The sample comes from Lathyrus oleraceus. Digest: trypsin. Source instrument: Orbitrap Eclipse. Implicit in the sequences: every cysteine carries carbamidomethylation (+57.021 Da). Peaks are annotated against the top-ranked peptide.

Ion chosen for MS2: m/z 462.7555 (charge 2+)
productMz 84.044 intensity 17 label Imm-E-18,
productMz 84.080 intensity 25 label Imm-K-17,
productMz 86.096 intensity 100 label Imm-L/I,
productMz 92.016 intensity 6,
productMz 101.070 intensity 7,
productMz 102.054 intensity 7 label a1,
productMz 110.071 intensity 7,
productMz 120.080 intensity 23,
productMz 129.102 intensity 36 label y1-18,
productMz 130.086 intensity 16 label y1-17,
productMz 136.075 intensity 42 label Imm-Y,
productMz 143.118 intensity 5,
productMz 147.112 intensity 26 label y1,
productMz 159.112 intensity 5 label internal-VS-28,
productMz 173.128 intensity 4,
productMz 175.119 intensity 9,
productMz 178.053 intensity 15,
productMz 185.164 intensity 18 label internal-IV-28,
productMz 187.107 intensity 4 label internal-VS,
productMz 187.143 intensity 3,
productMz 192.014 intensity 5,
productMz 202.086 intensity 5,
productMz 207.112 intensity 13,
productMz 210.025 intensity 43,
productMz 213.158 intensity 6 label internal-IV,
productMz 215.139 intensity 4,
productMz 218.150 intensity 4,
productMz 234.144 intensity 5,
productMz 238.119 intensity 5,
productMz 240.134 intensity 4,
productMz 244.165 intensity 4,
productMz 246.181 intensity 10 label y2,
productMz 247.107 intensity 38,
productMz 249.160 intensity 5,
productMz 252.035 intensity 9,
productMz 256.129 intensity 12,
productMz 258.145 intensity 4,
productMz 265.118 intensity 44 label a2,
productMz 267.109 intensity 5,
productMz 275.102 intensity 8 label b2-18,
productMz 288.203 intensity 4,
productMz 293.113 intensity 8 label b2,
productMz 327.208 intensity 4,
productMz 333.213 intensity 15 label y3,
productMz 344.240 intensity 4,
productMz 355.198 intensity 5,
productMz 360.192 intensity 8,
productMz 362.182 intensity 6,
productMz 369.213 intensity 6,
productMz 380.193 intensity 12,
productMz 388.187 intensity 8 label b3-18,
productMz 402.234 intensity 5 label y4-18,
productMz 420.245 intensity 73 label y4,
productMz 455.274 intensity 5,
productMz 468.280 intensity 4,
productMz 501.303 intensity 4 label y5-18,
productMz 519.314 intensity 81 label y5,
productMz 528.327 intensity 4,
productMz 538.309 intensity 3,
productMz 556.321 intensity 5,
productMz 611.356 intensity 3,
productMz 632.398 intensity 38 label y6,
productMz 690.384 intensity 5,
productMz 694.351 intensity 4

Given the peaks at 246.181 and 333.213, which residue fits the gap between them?
A difference of 87.032 is observed; it matches serine (S), residue mass 87.032.

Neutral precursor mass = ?
Mass (neutral) 923.496 Da, computed as (m/z − 1.00728) × 2.

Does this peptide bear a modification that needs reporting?
No.

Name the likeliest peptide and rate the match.
EYIVSSVK
Probability: 99%